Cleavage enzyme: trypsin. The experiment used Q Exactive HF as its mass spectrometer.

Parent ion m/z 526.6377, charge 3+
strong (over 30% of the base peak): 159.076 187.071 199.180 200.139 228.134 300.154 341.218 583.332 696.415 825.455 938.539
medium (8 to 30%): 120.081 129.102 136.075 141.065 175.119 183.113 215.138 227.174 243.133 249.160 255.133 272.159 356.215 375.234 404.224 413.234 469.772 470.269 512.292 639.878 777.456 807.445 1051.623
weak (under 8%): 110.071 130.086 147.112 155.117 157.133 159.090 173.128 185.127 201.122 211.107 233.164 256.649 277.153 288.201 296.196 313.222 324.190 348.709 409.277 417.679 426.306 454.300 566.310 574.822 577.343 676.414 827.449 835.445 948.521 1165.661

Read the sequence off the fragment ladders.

The 3+ precursor at m/z 526.6377 corresponds to a neutral mass of 1576.891 Da.

The y-ion series, read from the C-terminus, with a start of 19.018 (water plus a proton):
y1 175.119: +156.101 = R
y2 288.201: +113.082 = L/I
y3 375.234: +87.033 = S
y4 512.292: +137.058 = H
y5 583.332: +71.040 = A
y6 696.415: +113.083 = L/I
y7 825.455: +129.040 = E
y8 938.539: +113.084 = L/I
y9 1051.623: +113.084 = L/I
y10 1165.661: +114.038 = N
Difference between MH+ and the last y ion: 412.24 = a stretch of undetermined residues

The b ladder begins at 1.007 (a proton) and is read from the N-terminus:
b? 187.071: +186.064 = maybe W, or A + D, or E + G; order not shown
b? 300.154: +113.083 = L/I
b? 413.234: +113.080 = L/I

Sequence with mass gaps: <gap 186.064>LLNLLELAHSLR. I and L are not distinguished.

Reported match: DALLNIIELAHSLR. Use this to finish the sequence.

The gap of 186.064 is DA, calculated 186.064.
The peptide's calculated mass is 1576.894 Da.

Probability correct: 0.99
Peak assignments:
m/z 110.071: H immonium
m/z 157.133: internal-AL-CO
m/z 159.076: a2
m/z 173.128: internal-SL-CO
m/z 175.119: y1
m/z 183.113: internal-SL-H2O
m/z 185.127: internal-AL
m/z 187.071: b2
m/z 199.180: internal-LL-CO
m/z 200.139: internal-LN-CO
m/z 201.122: internal-SL
m/z 215.138: internal-IE-CO
m/z 227.174: internal-LL
m/z 228.134: internal-LN
m/z 243.133: internal-IE
m/z 256.649: y4++
m/z 272.159: a3
m/z 288.201: y2
m/z 300.154: b3
m/z 341.218: internal-LLN
m/z 348.709: y6++
m/z 356.215: internal-IIE
m/z 375.234: y3
m/z 404.224: y7-H2O++
m/z 413.234: b4
m/z 454.300: internal-LLNI
m/z 469.772: y8++
m/z 512.292: y4
m/z 574.822: y10-NH3++
m/z 583.332: y5
m/z 639.878: y11++
m/z 696.415: y6
m/z 807.445: y7-H2O
m/z 825.455: y7
m/z 938.539: y8
m/z 1051.623: y9
m/z 1165.661: y10